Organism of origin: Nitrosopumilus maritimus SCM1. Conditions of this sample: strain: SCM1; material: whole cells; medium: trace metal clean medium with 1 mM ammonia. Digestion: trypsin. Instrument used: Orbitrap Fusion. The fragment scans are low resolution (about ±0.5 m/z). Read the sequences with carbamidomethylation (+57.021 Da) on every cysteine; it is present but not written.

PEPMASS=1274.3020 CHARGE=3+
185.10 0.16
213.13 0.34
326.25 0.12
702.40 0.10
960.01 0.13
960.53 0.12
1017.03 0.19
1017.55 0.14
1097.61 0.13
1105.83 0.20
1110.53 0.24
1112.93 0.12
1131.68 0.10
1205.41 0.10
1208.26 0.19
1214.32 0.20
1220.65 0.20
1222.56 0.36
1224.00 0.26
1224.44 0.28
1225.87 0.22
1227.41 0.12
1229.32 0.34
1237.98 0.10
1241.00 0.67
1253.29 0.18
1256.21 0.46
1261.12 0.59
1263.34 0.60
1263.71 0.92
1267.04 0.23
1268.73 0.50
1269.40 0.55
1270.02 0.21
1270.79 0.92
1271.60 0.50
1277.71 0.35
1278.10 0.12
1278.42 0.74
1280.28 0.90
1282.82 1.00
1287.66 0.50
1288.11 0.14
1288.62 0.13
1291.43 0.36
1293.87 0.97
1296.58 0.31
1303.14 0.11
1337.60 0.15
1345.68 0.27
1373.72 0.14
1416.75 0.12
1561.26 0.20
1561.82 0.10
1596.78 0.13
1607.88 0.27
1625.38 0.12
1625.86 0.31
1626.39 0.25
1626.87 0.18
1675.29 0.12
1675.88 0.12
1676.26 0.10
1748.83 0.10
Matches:
1. VLIFGTASSNSAVTLDVINPDGDLVHEIESYSDASGK (confidence 0.60)
Neutral mass: 3819.884 Da
Peak annotations:
960.01 → y18²⁺
1017.03 → y19²⁺ +N
1287.66 → y24²⁺
1337.60 → y25²⁺ +V
213.13 → b2 +VL
326.25 → b3 +I
702.40 → b7
1675.88 → b17
1131.68 → b12-NH3
185.10 → a2
1268.73 → p-H2O³⁺